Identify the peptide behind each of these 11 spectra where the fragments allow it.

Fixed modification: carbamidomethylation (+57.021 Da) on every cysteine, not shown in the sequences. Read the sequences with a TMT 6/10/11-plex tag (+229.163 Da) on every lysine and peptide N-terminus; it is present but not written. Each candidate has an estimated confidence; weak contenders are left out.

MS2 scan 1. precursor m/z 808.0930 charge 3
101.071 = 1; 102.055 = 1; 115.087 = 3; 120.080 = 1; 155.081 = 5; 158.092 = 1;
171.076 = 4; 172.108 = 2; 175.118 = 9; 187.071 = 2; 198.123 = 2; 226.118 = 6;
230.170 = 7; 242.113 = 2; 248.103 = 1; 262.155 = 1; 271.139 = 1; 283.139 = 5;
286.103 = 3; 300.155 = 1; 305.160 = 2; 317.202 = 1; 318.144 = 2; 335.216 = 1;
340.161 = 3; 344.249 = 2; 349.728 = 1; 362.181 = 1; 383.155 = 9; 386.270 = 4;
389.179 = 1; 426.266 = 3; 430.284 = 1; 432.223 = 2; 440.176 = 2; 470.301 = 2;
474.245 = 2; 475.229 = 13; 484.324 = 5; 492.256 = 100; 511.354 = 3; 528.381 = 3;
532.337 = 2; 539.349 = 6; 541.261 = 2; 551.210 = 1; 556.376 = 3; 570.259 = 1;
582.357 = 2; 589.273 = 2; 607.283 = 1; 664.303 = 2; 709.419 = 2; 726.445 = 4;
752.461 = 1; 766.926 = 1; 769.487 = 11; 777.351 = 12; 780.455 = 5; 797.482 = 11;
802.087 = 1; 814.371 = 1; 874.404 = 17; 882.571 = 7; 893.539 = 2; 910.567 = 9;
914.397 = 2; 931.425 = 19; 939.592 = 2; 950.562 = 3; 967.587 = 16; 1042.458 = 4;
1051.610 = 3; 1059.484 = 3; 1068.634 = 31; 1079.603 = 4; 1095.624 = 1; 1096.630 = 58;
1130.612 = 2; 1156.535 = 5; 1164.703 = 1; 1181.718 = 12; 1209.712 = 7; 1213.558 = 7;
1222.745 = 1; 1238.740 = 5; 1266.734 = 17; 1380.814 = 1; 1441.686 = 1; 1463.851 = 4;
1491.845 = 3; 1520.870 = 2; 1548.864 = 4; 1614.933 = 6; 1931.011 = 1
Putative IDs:
#1 RGLP[+15.9949]GALGEIGPQGPP[+15.9949]GDP[+15.9949]GFR, 75%
#2 another sequence or form, 25%
Neutral mass: 2421.257 Da
Assignments: y4 at 492.256, b9 at 1096.630, a9 at 1068.634, y9 at 931.425, b11 at 1266.734, y8 at 874.404, b8 at 967.587, y4-NH3 at 475.229, a10 at 1181.718, y7 at 777.351, a6 at 769.487, b6 at 797.482, b7 at 910.567, int PP[+15.9949]GD at 383.155, y1 at 175.118, a7 at 882.571, y12 at 1213.558, intact tag at 230.170, b10 at 1209.712, b3-NH3 at 539.349, int PQ at 226.118, y11 at 1156.535, a11 at 1238.740, int GPQ at 283.139, b6-NH3 at 780.455, int GP at 155.081, b14 at 1548.864, int P[+15.9949]G at 171.076, a13 at 1463.851, b9-NH3 at 1079.603, b5 at 726.445, y10-NH3 at 1042.458, b1 at 386.270, a3 at 528.381, y10 at 1059.484, b13 at 1491.845, int P[+15.9949]GD at 286.103, b3 at 556.376, int GPQG at 340.161, b2-NH3 at 426.266, b8-NH3 at 950.562, int P[+15.9949]GF at 318.144, y2-NH3 at 305.160, int PQ-CO at 198.123, b7-NH3 at 893.539, b5-NH3 at 709.419, int GE at 187.071, int P[+15.9949]GALGE at 541.261, a8 at 939.592, y6 at 664.303, int P[+15.9949]GA at 242.113, y4-H2O at 474.245, y9-NH3 at 914.397, y5-H2O at 589.273, a14 at 1520.870, immonium Q at 101.071, y5 at 607.283, immonium F at 120.080, b18 at 1931.011, y11-NH3++ at 570.259, y3-NH3 at 362.181, immonium E at 102.055, y7++ at 389.179, b4++ at 335.216, y1-NH3 at 158.092, p-H2O+++ at 802.087, int LGE at 300.155

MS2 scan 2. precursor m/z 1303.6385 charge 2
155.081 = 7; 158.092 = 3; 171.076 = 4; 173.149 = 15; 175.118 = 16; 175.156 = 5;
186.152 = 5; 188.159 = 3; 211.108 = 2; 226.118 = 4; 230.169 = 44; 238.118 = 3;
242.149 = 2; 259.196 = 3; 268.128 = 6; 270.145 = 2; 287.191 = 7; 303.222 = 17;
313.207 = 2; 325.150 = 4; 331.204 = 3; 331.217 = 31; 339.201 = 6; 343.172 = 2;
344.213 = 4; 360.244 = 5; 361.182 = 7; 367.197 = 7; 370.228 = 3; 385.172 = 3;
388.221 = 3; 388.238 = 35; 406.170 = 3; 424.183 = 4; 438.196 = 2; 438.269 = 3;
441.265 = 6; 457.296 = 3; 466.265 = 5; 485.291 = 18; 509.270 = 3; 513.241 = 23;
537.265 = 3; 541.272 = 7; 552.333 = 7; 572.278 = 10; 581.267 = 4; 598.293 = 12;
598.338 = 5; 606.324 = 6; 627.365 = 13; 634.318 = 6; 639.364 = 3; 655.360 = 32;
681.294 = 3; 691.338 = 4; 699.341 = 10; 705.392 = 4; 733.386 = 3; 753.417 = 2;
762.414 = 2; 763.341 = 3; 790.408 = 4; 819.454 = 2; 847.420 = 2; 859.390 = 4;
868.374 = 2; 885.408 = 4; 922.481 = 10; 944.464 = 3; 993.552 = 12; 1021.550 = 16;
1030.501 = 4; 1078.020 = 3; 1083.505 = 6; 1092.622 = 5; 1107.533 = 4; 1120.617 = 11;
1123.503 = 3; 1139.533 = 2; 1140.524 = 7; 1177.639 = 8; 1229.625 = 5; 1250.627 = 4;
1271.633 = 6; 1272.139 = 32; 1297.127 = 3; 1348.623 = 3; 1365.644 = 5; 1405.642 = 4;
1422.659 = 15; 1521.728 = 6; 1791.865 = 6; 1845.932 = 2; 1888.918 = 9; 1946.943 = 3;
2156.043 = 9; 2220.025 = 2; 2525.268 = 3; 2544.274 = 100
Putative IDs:
#1 TGPP[+15.9949]GPP[+15.9949]GVVGPQGPTGETGPM[+15.9949]GER, 45%
#2 TGPP[+15.9949]GPP[+15.9949]GVVGPQGPTGETGP[+15.9949]MGER, 20%
#3 another sequence or form, 35%
Neutral mass: 2605.262 Da
Assignments, assuming the first: intact tag at 230.169, b2 at 388.238, b5 at 655.360, b1 at 331.217, b3 at 485.291, a1 at 303.222, b9 at 1021.550, y1 at 175.118, y15-CH4SO at 1422.659, a5 at 627.365, y6-CH4SO at 598.293, a9 at 993.552, b10 at 1120.617, b8 at 922.481, y7-CH4SO at 699.341, b11 at 1177.639, y3 at 361.182, int PP[+15.9949]GV at 367.197, y12-CH4SO at 1140.524, y5-CH4SO at 541.272, p-CH4SO++ at 1271.633, y16-CH4SO at 1521.728, y11-CH4SO at 1083.505, int GPP[+15.9949] at 268.128, y14-CH4SO at 1365.644, b4 at 598.338, int PP[+15.9949]GVV at 466.265, a10 at 1092.622, a2 at 360.244, int GPP[+15.9949]G at 325.150, y9-CH4SO at 885.408, y7 at 763.341, a3 at 457.296, y1-NH3 at 158.092, int P[+15.9949]GPP[+15.9949]GV at 537.265, b2-H2O at 370.228, int PTGE at 385.172, y3-H2O at 343.172, int P[+15.9949]GV at 270.145, int P[+15.9949]GPP[+15.9949]G at 438.196

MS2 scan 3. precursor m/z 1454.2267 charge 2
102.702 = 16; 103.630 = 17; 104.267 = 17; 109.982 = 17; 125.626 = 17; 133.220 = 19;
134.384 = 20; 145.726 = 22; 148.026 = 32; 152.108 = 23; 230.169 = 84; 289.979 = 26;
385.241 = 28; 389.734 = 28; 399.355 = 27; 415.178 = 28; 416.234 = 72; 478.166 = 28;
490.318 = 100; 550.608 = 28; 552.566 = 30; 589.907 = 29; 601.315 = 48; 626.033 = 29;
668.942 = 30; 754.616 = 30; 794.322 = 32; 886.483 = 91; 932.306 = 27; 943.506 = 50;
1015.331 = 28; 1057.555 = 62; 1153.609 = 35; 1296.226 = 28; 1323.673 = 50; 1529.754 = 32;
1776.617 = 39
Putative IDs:
#1 GEQGP[+15.9949]P[+15.9949]GPTGFQGLP[+15.9949]GPP[+15.9949]GPP[+15.9949]GEGGK, 15%
#2 GEQGPP[+15.9949]GP[+15.9949]TGFQGLP[+15.9949]GPP[+15.9949]GPP[+15.9949]GEGGK, 15%
#3 another sequence or form, 70%
Neutral mass: 2906.439 Da
Assignments, assuming the first: y3 at 490.318, y7 at 886.483, intact tag at 230.169, b2 at 416.234, y12 at 1323.673, y8 at 943.506, b4 at 601.315, y10 at 1153.609

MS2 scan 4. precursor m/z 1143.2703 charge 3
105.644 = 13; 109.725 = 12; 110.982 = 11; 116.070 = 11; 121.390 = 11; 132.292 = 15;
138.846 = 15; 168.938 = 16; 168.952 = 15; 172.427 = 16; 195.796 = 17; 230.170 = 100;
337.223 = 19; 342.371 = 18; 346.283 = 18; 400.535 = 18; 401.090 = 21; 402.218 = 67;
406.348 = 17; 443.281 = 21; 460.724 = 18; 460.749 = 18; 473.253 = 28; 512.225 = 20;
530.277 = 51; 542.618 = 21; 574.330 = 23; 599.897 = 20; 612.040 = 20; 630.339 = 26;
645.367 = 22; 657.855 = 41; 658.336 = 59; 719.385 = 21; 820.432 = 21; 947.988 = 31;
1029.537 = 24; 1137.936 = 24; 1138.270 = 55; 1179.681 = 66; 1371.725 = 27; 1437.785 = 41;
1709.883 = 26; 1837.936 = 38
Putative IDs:
#1 GDAGQP[+15.9949]GEKGPP[+15.9949]GAQGPP[+15.9949]GSPGPLGIAGLTGAR, 35%
#2 another sequence or form, 65%
Neutral mass: 3426.789 Da
Assignments: intact tag at 230.170, b2 at 402.218, y13 at 1179.681, b5 at 658.336, b4 at 530.277, b9++ at 657.855, b15 at 1837.936, b16++ at 947.988, b3 at 473.253, b10 at 1371.725, b14 at 1709.883, a5 at 630.339, y6 at 574.330, y7 at 645.367

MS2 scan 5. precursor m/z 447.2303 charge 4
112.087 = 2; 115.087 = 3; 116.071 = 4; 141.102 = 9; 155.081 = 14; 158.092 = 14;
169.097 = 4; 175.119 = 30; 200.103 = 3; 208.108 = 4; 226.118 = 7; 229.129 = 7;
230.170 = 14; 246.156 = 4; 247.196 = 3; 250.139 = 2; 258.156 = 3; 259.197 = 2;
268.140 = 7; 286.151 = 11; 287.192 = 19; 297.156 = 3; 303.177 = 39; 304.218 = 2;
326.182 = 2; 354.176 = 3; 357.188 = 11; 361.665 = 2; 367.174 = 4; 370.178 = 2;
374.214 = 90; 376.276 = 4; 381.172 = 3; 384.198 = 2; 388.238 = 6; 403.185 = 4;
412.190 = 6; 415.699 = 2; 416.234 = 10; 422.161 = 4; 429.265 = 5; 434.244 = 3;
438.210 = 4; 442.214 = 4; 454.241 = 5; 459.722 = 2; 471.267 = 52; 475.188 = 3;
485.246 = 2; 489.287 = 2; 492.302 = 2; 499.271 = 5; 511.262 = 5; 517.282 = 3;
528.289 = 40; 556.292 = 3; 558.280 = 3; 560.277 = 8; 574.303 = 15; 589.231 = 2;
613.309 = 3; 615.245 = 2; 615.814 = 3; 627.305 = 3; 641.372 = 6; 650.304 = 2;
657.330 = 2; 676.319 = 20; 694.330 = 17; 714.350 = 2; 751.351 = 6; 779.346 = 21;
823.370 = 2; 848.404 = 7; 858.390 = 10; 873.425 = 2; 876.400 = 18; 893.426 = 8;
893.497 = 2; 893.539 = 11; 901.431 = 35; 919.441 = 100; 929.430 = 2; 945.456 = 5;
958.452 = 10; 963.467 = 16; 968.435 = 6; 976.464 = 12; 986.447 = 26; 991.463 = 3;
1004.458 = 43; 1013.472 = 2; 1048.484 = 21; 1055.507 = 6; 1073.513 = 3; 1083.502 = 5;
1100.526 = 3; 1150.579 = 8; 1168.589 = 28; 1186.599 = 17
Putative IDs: unidentified
Neutral mass: 1784.892 Da

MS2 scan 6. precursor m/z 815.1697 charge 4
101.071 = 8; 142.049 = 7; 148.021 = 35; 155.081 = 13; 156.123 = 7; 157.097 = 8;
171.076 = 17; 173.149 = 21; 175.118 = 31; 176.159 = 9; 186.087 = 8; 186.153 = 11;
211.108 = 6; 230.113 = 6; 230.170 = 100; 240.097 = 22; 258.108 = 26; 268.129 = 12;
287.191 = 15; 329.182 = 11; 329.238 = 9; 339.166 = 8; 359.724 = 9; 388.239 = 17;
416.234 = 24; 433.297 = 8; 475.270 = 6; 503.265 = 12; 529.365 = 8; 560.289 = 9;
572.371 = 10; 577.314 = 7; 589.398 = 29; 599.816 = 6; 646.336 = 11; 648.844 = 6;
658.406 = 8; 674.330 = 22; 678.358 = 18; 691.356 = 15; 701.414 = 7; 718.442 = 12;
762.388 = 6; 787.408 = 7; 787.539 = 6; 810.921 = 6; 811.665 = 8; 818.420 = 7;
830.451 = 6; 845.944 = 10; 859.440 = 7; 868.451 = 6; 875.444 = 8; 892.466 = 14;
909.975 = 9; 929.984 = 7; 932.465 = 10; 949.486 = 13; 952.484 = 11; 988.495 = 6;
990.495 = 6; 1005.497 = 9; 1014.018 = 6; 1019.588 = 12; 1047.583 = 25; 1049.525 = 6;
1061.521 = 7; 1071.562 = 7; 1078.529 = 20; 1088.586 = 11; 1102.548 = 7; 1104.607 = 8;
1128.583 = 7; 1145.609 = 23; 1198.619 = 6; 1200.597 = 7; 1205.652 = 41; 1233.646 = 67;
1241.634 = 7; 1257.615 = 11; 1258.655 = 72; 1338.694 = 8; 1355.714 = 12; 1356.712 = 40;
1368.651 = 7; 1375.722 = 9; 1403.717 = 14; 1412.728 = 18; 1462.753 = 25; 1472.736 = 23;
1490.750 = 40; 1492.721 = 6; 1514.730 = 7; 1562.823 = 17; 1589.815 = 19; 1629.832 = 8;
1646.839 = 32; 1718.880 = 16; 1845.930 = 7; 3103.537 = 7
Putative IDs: none found
Neutral mass: 3256.650 Da

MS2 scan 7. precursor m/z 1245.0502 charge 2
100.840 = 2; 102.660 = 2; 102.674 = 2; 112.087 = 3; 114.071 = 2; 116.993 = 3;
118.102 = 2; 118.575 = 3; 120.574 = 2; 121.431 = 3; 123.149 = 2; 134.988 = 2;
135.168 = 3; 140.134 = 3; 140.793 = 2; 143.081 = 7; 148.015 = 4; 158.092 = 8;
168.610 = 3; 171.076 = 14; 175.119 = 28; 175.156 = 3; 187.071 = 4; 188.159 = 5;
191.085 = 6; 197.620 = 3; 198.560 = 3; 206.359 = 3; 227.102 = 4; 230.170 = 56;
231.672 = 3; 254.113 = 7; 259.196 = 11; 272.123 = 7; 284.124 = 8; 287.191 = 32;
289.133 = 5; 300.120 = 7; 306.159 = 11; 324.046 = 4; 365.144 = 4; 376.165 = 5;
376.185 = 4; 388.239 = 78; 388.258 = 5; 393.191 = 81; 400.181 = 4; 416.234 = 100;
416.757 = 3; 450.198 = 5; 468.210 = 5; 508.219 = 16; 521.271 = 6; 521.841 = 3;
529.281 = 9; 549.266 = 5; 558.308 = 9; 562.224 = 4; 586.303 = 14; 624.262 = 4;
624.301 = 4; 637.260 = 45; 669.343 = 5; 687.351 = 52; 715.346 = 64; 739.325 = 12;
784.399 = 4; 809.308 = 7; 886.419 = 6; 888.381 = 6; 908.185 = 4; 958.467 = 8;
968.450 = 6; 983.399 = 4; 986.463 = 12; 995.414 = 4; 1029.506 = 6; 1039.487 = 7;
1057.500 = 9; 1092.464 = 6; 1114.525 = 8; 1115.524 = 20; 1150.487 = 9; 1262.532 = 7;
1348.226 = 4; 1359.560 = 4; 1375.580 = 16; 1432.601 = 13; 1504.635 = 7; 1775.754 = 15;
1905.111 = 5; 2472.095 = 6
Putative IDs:
#1 GEP[+15.9949]GEP[+15.9949]GTAGP[+15.9949]P[+15.9949]GPSVGDEDSMR, 75%
#2 another sequence or form, 25%
Neutral mass: 2488.086 Da
Assignments: b2 at 416.234, y3 at 393.191, a2 at 388.239, b5 at 715.346, intact tag at 230.170, a5 at 687.351, y5 at 637.260, b1 at 287.191, y1 at 175.119, y13 at 1375.580, y4 at 508.219, b4 at 586.303, int P[+15.9949]G at 171.076, y14 at 1432.601, b8 at 986.463, a1 at 259.196, y2 at 306.159, b9 at 1057.500, b3 at 529.281, a4 at 558.308, a8 at 958.467, int GP[+15.9949]P[+15.9949] at 284.124, y1-NH3 at 158.092, b10 at 1114.525, y12 at 1262.532, int P[+15.9949]GT-H2O at 254.113, int P[+15.9949]G-CO at 143.081, y7 at 809.308, b9-H2O at 1039.487, int P[+15.9949]GT at 272.123, int EP[+15.9949]G at 300.120, b8-H2O at 968.450, y10 at 1092.464, a9 at 1029.506, int P[+15.9949]P[+15.9949]GPS at 468.210, y3-NH3 at 376.165, y2-NH3 at 289.133, int P[+15.9949]P[+15.9949] at 227.102, y9 at 995.414, int P[+15.9949]GTAG at 400.181, int GE at 187.071, immonium R-NH3 at 112.087

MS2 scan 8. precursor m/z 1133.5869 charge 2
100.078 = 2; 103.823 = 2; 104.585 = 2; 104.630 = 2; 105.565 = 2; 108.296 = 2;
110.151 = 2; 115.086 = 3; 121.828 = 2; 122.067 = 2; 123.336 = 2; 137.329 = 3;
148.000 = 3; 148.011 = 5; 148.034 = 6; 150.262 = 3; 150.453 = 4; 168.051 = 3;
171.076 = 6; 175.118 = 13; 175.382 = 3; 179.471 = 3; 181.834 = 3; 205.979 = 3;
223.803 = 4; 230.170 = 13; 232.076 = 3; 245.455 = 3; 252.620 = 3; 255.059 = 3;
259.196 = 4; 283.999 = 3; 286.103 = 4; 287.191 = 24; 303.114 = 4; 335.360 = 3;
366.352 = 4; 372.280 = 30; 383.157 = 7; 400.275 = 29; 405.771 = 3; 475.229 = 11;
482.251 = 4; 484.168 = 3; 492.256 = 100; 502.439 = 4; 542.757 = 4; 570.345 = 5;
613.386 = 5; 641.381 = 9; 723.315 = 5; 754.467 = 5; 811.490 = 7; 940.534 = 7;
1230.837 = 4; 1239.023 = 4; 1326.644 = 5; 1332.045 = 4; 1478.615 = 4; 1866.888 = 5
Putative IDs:
#1 GLP[+15.9949]GALGEIGPQGPP[+15.9949]GDP[+15.9949]GFR, 35%
#2 another sequence or form, 65%
Neutral mass: 2265.159 Da
Assignments: y4 at 492.256, a2 at 372.280, b2 at 400.275, b1 at 287.191, intact tag at 230.170, y1 at 175.118, y4-NH3 at 475.229, b5 at 641.381, b8 at 940.534, int PP[+15.9949]GD at 383.157, b7 at 811.490, int P[+15.9949]G at 171.076, b4 at 570.345, y19 at 1866.888, a5 at 613.386, b6 at 754.467, y13 at 1326.644, int P[+15.9949]GD at 286.103, a1 at 259.196

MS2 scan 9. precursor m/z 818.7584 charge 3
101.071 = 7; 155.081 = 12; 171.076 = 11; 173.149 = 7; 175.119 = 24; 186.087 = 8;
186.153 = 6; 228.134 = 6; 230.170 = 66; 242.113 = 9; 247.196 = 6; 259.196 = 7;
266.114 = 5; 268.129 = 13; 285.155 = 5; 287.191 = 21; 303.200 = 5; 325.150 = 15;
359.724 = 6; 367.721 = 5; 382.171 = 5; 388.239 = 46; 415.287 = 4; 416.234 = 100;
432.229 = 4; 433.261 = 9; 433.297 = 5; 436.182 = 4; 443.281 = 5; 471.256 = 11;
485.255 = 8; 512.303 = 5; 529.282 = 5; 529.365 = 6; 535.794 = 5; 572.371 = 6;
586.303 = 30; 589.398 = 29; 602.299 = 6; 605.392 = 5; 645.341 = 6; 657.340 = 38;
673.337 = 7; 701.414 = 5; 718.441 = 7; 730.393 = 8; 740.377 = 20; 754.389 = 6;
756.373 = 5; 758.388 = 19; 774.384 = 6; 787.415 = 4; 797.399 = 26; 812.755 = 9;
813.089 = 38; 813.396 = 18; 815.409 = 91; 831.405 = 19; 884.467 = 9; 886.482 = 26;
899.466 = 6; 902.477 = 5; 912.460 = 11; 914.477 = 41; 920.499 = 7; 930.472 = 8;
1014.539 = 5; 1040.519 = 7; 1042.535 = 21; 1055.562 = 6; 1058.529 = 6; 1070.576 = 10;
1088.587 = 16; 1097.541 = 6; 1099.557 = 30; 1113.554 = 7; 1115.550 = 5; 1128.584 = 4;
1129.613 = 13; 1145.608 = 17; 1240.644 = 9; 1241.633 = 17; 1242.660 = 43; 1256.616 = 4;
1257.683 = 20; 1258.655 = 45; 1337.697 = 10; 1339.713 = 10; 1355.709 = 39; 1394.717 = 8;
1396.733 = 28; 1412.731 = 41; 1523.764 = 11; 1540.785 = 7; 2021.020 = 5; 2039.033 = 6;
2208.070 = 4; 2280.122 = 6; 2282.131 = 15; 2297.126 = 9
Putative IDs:
#1 GEP[+15.9949]GATGVQGPP[+15.9949]GP[+15.9949]AGEEGKR, 75%
#2 another sequence or form, 25%
Neutral mass: 2453.253 Da
Assignments: b2 at 416.234, b7 at 815.409, intact tag at 230.170, a2 at 388.239, y10 at 1258.655, b8 at 914.477, y12 at 1412.731, y11 at 1355.709, b5 at 657.340, p-NH3+++ at 813.089, b10 at 1099.557, b4 at 586.303, y3 at 589.398, b7-H2O at 797.399, a8 at 886.482, y1 at 175.119, b9 at 1042.535, b1 at 287.191, b6-H2O at 740.377, b6 at 758.388, y9 at 1145.608, y10-NH3 at 1241.633, y8 at 1088.587, int GPP[+15.9949]G at 325.150, int GPP[+15.9949] at 268.129, int GP at 155.081, int P[+15.9949]G at 171.076, y13-NH3 at 1523.764, y11-H2O at 1337.697, y8-H2O at 1070.576, p-H2O+++ at 812.755, y10-H2O at 1240.644, int P[+15.9949]GA at 242.113, a6 at 730.393, int QG at 186.087, y12-H2O at 1394.717, immonium Q at 101.071, y4 at 718.441, y13 at 1540.785, a1 at 259.196, int VQ at 228.134, y3-NH3 at 572.371, y19 at 2039.033, y4++ at 359.724, y16++ at 899.466, int GVQ at 285.155, y19-H2O at 2021.020, b3 at 529.282, y8-H2O++ at 535.794, a9 at 1014.539, y4-NH3 at 701.414, a7 at 787.415, y9-NH3 at 1128.584, int GK at 415.287

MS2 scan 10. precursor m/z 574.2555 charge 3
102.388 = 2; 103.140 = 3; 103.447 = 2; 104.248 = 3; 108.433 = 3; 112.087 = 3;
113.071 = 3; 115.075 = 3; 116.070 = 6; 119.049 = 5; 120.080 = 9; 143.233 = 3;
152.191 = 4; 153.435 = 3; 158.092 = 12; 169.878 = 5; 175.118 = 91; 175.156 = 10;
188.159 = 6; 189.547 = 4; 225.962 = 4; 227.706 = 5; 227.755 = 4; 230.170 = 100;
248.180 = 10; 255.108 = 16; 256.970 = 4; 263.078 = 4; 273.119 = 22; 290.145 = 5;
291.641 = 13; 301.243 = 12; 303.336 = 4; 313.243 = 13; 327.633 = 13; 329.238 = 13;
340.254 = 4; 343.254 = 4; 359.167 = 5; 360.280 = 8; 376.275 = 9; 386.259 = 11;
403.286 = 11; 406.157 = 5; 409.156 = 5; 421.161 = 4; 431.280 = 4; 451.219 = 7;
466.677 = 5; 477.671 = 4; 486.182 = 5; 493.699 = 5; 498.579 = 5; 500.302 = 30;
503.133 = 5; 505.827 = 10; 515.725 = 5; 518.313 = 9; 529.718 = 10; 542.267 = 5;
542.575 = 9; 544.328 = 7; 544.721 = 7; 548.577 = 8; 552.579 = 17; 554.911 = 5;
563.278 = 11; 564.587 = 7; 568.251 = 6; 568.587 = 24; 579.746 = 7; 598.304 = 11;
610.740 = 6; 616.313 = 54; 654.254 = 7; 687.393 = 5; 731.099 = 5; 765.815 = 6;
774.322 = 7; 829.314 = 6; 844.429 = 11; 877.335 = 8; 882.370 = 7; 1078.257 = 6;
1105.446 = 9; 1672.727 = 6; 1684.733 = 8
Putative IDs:
#1 VGDDVEFEVSSDR with a calcium ion in place of two protons (+37.947 Da) (unlocalised), 90%
Neutral mass: 1719.745 Da
Assignments: intact tag at 230.170, y1 at 175.118, b4 at 616.313, y2-NH3 at 273.119, b1 at 329.238, a1 at 301.243, y1-NH3 at 158.092, b4-H2O at 598.304, b2 at 386.259, b6 at 844.429, y5 at 563.278, y9 at 1105.446, immonium F at 120.080, y7 at 877.335, p-H2O+++ at 568.251, y10++ at 610.740, y2 at 290.145, y3-H2O at 359.167, immonium R-NH3 at 112.087

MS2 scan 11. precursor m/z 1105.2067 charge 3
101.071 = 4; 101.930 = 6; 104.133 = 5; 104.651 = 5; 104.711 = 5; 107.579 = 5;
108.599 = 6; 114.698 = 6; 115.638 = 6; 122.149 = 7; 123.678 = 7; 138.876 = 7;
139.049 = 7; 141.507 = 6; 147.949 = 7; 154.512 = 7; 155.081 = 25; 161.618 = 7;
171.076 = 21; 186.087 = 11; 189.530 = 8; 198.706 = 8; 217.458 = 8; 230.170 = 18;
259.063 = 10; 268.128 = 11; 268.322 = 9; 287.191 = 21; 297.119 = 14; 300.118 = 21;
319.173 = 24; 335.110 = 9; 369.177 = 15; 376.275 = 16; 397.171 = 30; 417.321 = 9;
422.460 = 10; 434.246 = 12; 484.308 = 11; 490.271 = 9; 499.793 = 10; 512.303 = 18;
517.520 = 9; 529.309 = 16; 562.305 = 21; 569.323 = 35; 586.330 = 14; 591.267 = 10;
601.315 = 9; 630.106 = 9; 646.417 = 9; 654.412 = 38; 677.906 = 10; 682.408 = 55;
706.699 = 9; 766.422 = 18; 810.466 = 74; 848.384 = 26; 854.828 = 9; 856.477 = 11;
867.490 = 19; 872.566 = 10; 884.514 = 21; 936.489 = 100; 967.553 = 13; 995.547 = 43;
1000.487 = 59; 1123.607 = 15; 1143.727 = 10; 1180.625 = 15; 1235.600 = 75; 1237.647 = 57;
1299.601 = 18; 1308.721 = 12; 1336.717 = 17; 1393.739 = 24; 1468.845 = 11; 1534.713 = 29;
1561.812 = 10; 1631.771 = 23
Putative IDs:
#1 GPQGLQGQQGGVGPAGPP[+15.9949]GEP[+15.9949]GEP[+15.9949]GPM[+15.9949]GPIGSR, 45%
#2 GPQGLQGQQGGVGPAGPP[+15.9949]GEP[+15.9949]GEP[+15.9949]GP[+15.9949]MGPIGSR, 20%
#3 another sequence or form, 35%
Neutral mass: 3312.598 Da
Assignments, assuming the first: y10-CH4SO at 936.489, y13-CH4SO at 1235.600, b6 at 810.466, y10 at 1000.487, b11 at 1237.647, b5 at 682.408, b8 at 995.547, a5 at 654.412, b4 at 569.323, int PP[+15.9949]GE at 397.171, y16-CH4SO at 1534.713, y17++ at 848.384, int GP at 155.081, b13 at 1393.739, y3 at 319.173, y17-CH4SO at 1631.771, int P[+15.9949]GE at 300.118, int P[+15.9949]G at 171.076, b1 at 287.191, b7 at 867.490, y8-CH4SO at 766.422, intact tag at 230.170, b3 at 512.303, y13 at 1299.601, b12 at 1336.717, y5 at 529.309, b9 at 1123.607, b10 at 1180.625, y6 at 586.330, a8 at 967.553, a12 at 1308.721, a3 at 484.308, int QG at 186.087, int GPP[+15.9949] at 268.128, immonium Q at 101.071

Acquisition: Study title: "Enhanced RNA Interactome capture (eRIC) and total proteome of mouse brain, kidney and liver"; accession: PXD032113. Taxonomy: Mus musculus. Digest: trypsin. Mass spectrometer used: Orbitrap Fusion Lumos.